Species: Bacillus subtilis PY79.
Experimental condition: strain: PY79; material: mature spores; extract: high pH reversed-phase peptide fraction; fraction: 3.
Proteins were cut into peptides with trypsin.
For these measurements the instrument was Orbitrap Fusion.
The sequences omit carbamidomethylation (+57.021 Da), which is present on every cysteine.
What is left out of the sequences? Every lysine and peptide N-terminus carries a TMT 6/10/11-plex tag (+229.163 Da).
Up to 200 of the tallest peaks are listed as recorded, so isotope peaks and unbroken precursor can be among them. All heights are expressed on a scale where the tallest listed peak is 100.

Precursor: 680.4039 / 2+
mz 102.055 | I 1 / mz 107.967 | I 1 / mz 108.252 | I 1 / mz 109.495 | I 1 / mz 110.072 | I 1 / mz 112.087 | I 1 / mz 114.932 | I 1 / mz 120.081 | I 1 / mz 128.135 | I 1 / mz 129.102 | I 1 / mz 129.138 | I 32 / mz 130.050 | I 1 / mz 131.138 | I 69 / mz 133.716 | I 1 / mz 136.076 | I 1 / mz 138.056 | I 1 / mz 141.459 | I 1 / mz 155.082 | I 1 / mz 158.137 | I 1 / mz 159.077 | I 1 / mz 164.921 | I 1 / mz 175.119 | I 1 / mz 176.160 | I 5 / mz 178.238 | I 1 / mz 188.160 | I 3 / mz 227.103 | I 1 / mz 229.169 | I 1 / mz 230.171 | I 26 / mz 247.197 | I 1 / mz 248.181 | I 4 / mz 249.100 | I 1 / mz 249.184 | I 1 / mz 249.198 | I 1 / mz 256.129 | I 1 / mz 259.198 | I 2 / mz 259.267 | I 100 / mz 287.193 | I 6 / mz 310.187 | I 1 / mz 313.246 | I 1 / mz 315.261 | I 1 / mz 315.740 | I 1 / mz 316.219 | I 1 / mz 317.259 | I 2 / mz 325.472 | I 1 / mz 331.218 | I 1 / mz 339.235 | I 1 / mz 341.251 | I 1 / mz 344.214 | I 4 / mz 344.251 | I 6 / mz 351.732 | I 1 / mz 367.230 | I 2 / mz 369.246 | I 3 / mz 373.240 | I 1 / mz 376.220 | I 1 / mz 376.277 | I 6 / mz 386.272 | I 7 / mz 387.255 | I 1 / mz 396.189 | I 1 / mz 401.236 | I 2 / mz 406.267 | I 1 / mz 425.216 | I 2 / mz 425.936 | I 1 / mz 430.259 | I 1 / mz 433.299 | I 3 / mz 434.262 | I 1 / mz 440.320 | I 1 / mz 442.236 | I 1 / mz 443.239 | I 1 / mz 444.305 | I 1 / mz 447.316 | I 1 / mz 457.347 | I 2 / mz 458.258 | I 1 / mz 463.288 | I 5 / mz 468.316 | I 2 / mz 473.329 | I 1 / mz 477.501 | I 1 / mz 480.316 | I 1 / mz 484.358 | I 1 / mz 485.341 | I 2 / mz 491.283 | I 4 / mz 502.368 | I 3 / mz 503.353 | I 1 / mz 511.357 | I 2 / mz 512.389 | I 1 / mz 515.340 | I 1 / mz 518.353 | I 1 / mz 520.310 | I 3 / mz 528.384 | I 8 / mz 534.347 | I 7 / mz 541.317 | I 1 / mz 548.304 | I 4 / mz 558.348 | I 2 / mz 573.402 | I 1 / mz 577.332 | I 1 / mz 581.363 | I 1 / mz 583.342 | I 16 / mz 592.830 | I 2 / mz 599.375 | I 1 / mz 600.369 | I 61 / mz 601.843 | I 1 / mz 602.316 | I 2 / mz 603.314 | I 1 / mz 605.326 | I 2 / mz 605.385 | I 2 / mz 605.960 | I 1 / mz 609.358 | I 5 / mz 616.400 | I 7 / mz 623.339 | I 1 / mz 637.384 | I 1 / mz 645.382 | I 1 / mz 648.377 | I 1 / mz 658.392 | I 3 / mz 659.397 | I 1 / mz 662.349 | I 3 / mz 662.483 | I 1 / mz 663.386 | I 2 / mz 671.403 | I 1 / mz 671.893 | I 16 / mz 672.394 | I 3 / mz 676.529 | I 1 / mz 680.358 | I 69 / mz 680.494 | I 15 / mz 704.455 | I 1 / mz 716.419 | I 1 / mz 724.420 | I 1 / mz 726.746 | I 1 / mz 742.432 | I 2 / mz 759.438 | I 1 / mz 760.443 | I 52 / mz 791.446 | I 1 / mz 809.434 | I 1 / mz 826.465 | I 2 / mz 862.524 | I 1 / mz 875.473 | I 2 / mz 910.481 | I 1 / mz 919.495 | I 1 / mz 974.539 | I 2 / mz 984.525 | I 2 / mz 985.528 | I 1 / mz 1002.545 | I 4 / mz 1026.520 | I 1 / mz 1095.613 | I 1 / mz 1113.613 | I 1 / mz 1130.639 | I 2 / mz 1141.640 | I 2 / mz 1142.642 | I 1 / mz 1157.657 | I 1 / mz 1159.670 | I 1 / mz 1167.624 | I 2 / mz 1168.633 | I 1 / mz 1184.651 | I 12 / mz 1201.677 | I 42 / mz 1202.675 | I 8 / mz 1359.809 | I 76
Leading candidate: RVDPETGK - confident, 99%
Mods: only the fixed ones | Formula: C53[13C]8H104N14[15N]2O18 | Calculated monoisotopic mass: 1358.7924 Da | Error: +0.7 ppm | Bond coverage: 7 of 7 | Protein: DNA-directed RNA polymerase subunit beta (rpoB, P37870) | Organism: Bacillus subtilis | Order not shown by the fragments: none
Annotated peaks: 376.28 y1+ | 433.30 y2+ | 534.35 y3+ | 663.39 y4+ | 760.44 y5+ | 875.47 y6+ | 974.54 y7+ | 386.27 b1+ | 485.34 b2+ | 600.37 b3+ | 826.47 b5+ | 645.38 y4-H2O+ | 742.43 y5-H2O+ | 468.32 b2-NH3+ | 583.34 b3-NH3+ | 809.43 b5-NH3+ | 910.48 b6-NH3+ | 457.35 a2+ | 671.40 prec-H2O++ | 671.89 prec-NH3++ | 1359.81 prec+ | 102.06 Imm-E | 112.09 Imm-R-NH3 | 230.17 cleaved tag | 128.14 reporter | 129.14 reporter | 131.14 reporter | 672.39 prec-NH3++ iso1